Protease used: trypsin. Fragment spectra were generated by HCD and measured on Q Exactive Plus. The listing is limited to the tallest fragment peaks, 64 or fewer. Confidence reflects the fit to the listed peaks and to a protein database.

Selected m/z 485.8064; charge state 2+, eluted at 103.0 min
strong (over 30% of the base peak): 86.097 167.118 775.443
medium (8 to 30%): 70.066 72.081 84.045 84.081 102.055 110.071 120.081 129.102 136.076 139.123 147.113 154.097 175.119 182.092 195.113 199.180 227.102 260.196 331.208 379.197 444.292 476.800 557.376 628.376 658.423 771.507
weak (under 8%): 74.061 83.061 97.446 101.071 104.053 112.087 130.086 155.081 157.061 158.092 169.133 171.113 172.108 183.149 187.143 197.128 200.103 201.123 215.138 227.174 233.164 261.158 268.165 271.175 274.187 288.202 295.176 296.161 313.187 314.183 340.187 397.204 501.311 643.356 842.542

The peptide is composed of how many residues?
Residues: 9.

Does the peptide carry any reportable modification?
None to report.

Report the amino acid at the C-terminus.
The residue is arginine (R).

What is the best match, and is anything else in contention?
QALTLLGVR (confidence 99%)

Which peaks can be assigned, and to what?
m/z 72.081: immonium V
m/z 74.061: immonium T
m/z 84.045: immonium Q-NH3
m/z 86.097: immonium L/I
m/z 101.071: a(1)
m/z 112.087: immonium R-NH3
m/z 158.092: y(1)-NH3
m/z 171.113: int(LG)
m/z 172.108: a(2)
m/z 175.119: y(1)
m/z 182.092: b(2)-H2O
m/z 187.143: int(LT-CO)
m/z 197.128: int(LT-H2O)
m/z 199.180: int(LL-CO)
m/z 200.103: b(2)
m/z 215.138: int(LT)
m/z 227.174: int(LL)
m/z 274.187: y(2)
m/z 295.176: b(3)-H2O
m/z 296.161: b(3)-NH3
m/z 313.187: b(3)
m/z 314.183: y(3)-NH3
m/z 331.208: y(3)
m/z 397.204: b(4)-NH3
m/z 444.292: y(4)
m/z 476.800: parent-H2O^2
m/z 557.376: y(5)
m/z 658.423: y(6)
m/z 771.507: y(7)
m/z 842.542: y(8)

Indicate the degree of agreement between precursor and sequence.
Error in ppm: +1.2 (calculated m/z 485.8058).